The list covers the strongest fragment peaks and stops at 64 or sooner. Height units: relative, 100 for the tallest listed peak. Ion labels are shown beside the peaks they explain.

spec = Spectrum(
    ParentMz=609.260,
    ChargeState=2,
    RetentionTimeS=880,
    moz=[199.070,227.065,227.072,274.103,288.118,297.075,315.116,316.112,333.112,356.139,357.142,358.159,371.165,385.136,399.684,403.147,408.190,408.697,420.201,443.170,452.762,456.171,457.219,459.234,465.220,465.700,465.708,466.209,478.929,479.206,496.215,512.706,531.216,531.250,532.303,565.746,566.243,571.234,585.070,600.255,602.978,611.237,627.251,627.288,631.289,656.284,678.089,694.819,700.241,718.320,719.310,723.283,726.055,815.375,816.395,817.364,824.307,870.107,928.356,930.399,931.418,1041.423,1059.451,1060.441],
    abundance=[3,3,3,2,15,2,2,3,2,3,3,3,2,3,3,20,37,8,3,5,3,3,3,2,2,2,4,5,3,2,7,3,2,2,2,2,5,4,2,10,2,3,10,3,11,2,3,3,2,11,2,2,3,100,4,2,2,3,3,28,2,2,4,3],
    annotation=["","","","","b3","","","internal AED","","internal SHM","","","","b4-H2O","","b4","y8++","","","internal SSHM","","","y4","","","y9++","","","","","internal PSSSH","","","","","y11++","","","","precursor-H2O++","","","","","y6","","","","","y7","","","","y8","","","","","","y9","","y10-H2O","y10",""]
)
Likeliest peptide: SAEDPSSSHMGI
Certainty: 99%
Modifications: none; Explained intensity: 66%; Backbone bonds with an ion: 7 of 11; Protein: Seminal vesicle secretory protein 5 (Svs5, P30933); Protein positions: 29-40; Measured neutral mass: 1216.505 Da; Order not shown by the fragments: H9-I12

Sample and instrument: Source organism: Mus musculus. Recorded for this sample: material: muscle; extract: endogenous peptide extract. Data were acquired on peptides that had not been treated with a protease. Data were collected on timsTOF HT.